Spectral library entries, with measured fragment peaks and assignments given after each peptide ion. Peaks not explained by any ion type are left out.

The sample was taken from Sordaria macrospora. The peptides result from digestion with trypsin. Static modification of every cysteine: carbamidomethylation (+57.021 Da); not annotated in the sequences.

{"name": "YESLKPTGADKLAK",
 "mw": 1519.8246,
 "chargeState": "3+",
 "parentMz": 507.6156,
 "mass_to_charge": [129.102, 130.087, 136.076, 147.112, 199.072, 201.123, 217.082, 218.150, 226.154, 242.186, 265.118, 293.113, 331.235, 362.134, 380.146, 428.250, 442.193, 459.330, 514.806, 570.289, 574.352, 614.867, 670.885, 702.420, 803.456, 882.515, 900.515, 1011.598],
 "intensity": [0.922, 0.040, 1.000, 0.056, 0.013, 0.022, 0.020, 0.062, 0.011, 0.058, 0.485, 0.160, 0.029, 0.015, 0.024, 0.011, 0.029, 0.068, 0.019, 0.069, 0.018, 0.017, 0.038, 0.075, 0.057, 0.057, 0.649, 0.037],
 "assignment": ["y1-18", "y1-17", "Y immonium", "y1", "int(ES-18)", "y2-17", "int(ES)", "y2", "int(KP)", "int(LK)", "a2", "b2", "y3", "b3-18", "b3", "int(ADKL)", "int(PTGAD)", "y4", "y10(2+)", "int(PTGADK)", "y5", "y12(2+)", "y13-17(2+)", "y7", "y8", "y9-18", "y9", "y10-17"]}
How sure: near certain

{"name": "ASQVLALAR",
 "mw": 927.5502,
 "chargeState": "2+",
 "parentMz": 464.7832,
 "mass_to_charge": [72.081, 84.045, 86.097, 101.071, 131.081, 141.065, 158.092, 159.077, 175.119, 185.165, 198.087, 200.139, 213.158, 216.098, 228.134, 229.129, 246.155, 269.124, 284.196, 287.134, 315.165, 342.212, 358.208, 359.240, 369.248, 377.232, 386.203, 430.277, 526.331, 543.361, 642.429, 753.463, 770.489],
 "intensity": [0.088, 0.092, 0.361, 0.614, 0.100, 0.047, 0.045, 0.101, 0.139, 0.031, 0.033, 0.080, 0.023, 0.106, 0.045, 0.016, 0.094, 0.143, 0.018, 0.155, 0.031, 0.030, 0.021, 0.160, 0.021, 0.012, 0.071, 0.514, 0.015, 1.000, 0.604, 0.088, 0.109],
 "assignment": ["V immonium", "Q-17 immonium", "L/I immonium", "Q immonium", "a2", "b2-18", "y1-17", "b2", "y1", "int(VL-28)", "int(SQ-18)", "int(QV-28)", "int(VL)", "int(SQ)", "int(QV)", "y2-17", "y2", "b3-18", "int(VLA)", "b3", "int(SQV)", "y3-17", "a4", "y3", "int(LALA)", "y7-17(2+)", "b4", "y4", "y5-17", "y5", "y6", "y7-17", "y7"]}
How sure: near certain

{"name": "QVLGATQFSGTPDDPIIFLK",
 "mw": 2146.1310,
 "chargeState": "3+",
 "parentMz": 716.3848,
 "mass_to_charge": [171.114, 183.149, 185.092, 200.139, 210.124, 211.108, 211.145, 213.087, 228.134, 230.113, 260.198, 261.161, 323.207, 324.191, 324.229, 328.114, 341.219, 380.230, 381.213, 407.265, 451.266, 452.254, 469.277, 471.297, 520.351, 538.253, 552.312, 570.325, 584.377, 651.338, 680.372, 698.382, 730.486, 845.521, 914.468, 960.542, 971.492, 1057.593, 1197.640, 1215.658, 1284.674, 1302.683, 1431.741, 1432.744],
 "intensity": [0.028, 0.041, 0.036, 0.192, 0.061, 0.018, 0.033, 0.058, 0.105, 0.097, 0.071, 0.035, 0.034, 0.095, 0.053, 0.168, 0.049, 0.020, 0.121, 0.172, 0.025, 0.044, 0.042, 0.054, 0.083, 0.107, 0.089, 0.020, 0.025, 0.114, 0.191, 0.138, 0.538, 0.081, 0.019, 0.180, 0.039, 1.000, 0.104, 0.124, 0.142, 0.076, 0.035, 0.046],
 "assignment": ["int(LG)", "int(PI-28)", "int(PD-28)", "a2", "b2-18", "b2-17", "int(PI)", "int(PD)", "b2", "int(TQ)", "y2", "int(IF)", "b3-18", "b3-17", "int(PII)", "int(PDD)", "b3", "b4-18", "b4-17", "y3", "b5-18", "b5-17", "b5", "int(PIIF)", "y4", "int(PDDPI)", "b6-18", "b6", "int(PIIFL)", "int(PDDPII)", "b7-18", "b7", "y6", "y7", "b9-18", "y8", "b10-18", "y9", "y11-18", "y11", "y12-18", "y12", "y13-18", "y13-17"]}
How sure: near certain